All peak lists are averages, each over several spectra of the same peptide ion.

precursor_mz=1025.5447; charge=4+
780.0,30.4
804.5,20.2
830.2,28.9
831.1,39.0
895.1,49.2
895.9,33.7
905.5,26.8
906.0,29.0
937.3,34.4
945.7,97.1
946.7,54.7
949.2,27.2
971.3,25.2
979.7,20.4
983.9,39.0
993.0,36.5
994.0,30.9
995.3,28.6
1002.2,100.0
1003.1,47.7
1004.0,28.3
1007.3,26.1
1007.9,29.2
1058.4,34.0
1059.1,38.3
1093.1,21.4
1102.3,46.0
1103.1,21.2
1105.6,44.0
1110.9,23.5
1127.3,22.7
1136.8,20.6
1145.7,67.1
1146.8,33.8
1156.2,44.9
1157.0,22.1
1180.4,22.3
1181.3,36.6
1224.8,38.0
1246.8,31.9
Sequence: IVLFETKPSLPIVVAMASSLLTETSLQVTSFMYSHMK
Probability: 0.90
Modified residues: none; Molecular formula: C187H304N42O54S3; Monoisotopic mass: 4098.1495 Da; Intensity explained: 28%; Cleavages seen: 7 of 36; Residues the ladder does not order: I1-A15, E23-K37
Peak labels: 804.5 -> b15++; 905.5 -> b17++; 949.2 -> b18++; 993.0 -> b19++; 1093.1 -> y19-H2O++; 1102.3 -> y19++; 1105.6 -> b21++; 1145.7 -> y20++; 1156.2 -> b22++; 1181.3 -> y21++; 1246.8 -> y22++

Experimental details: In terms of species, the sample is from Gallus gallus. Acquired with CID fragmentation. MS2 resolution: low (0.5 m/z tolerance).